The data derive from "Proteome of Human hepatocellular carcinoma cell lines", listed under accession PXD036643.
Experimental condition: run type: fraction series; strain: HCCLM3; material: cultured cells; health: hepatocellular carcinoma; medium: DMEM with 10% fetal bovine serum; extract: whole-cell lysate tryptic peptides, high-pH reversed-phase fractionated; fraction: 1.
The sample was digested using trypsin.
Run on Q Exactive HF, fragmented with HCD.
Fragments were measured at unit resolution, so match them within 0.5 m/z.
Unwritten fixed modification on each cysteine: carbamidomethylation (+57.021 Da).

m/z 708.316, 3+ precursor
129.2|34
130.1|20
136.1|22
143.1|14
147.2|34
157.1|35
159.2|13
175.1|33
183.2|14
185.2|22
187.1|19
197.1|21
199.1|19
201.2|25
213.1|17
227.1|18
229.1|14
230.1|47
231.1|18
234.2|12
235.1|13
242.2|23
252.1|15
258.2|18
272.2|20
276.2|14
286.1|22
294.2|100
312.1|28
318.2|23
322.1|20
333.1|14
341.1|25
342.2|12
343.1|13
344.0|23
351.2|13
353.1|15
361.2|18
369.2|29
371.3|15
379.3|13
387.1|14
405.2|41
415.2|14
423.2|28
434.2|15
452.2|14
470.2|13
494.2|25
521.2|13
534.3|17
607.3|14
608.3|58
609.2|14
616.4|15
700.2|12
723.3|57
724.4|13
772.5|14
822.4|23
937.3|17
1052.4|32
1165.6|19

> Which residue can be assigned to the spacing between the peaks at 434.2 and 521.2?
The two peaks differ by 87.0; this matches serine (S), residue mass 87.0.

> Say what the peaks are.
157.1 (y1-H2O), 175.1 (y1), 213.1 (b2-NH3), 230.1 (b2), 333.1 (a3), 343.1 (b3-H2O), 361.2 (b3), 415.2 (b4-NH3), 434.2 (y3), 521.2 (y4), 608.3 (y5), 609.2 (y5 13C), 723.3 (y6), 724.4 (y6 13C), 822.4 (y7), 937.3 (y8), 1052.4 (y9), 1165.6 (y10)

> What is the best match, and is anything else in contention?
DNMAQEGVILDDVDSSVCR
Reliability: very high, 99%

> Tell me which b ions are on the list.
b2 and b3.

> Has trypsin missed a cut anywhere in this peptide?
Count: 0.

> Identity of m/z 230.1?
m/z 230.1, ion b2, the first 2 residues (DN), charge 1+.